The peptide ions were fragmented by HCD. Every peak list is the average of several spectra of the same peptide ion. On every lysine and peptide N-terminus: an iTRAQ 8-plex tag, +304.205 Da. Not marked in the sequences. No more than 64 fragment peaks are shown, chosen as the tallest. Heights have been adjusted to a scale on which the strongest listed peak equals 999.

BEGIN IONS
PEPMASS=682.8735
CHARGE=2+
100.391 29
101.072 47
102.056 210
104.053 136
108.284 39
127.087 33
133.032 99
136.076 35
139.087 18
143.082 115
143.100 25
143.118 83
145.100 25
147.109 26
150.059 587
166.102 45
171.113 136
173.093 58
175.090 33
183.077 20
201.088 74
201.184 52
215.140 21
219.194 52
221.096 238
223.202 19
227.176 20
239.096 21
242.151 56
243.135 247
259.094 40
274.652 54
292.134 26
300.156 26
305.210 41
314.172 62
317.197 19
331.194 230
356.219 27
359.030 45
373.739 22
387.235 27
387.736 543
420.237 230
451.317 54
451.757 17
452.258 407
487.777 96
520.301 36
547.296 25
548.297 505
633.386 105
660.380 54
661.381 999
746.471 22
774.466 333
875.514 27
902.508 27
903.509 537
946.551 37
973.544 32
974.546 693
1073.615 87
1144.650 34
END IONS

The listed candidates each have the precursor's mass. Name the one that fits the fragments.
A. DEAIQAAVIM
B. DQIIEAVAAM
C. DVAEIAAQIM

Best fit: B

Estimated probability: 0.99
Fragment annotation:
150.059 → y1
221.096 → y2
292.134 → y3
420.237 → b1
548.297 → b2
661.381 → b3
774.466 → b4
903.509 → b5
974.546 → b6
1073.615 → b7
1144.650 → b8
520.301 → a2
633.386 → a3
746.471 → a4
875.514 → a5
946.551 → a6
143.082 → internal AA
143.118 → internal AV-CO
171.113 → internal AV
173.093 → internal EA-CO
183.077 → internal EA-H2O
201.088 → internal EA
215.140 → internal IE-CO
227.176 → internal II
242.151 → internal QI
243.135 → internal IE
300.156 → internal EAV
314.172 → internal IEA
356.219 → internal IIE
101.072 → imm. Q
102.056 → imm. E
104.053 → imm. M
305.210 → whole tag